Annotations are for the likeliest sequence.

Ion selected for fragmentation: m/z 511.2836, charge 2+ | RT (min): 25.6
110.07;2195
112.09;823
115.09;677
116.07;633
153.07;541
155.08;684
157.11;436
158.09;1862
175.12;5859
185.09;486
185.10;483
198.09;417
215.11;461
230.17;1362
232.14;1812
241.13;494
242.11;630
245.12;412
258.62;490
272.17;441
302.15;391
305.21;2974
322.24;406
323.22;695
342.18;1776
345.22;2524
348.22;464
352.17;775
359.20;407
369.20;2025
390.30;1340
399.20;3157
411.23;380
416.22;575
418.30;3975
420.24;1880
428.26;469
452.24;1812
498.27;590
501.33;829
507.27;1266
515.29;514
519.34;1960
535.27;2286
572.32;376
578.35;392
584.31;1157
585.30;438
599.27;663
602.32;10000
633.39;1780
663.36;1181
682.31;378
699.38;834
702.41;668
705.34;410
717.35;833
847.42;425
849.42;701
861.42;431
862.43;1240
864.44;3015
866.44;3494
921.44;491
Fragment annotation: y6+ at 602.32, y1+ at 175.12, y4-NH3+ at 399.20, tag ion at 305.21, b1+ at 420.24, y1-NH3+ at 158.09, y3-NH3+ at 342.18, b2+ at 507.27, b4+ at 663.36, y6-H2O+ at 584.31, R-NH3 immonium at 112.09, internal GPS at 242.11, y5-NH3+ at 498.27, y4+ at 416.22, y5+ at 515.29, y6-NH3+ at 585.30, y1-H2O+ at 157.11, y2-NH3+ at 245.12, y3+ at 359.20, a3+ at 578.35
Leading candidate: [TMTpro]-N[Deamidated]SVGPSR (prob. 0.75); else [TMTpro]-DSSPGVR (prob. 0.25)
Different peptides fit this precursor.

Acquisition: The biological source of the sample is Mus musculus. The sample: material: chondrocytes; extract: total protein (unenriched); fraction: 02. Digestion: trypsin. For these measurements the instrument was Orbitrap Fusion Lumos.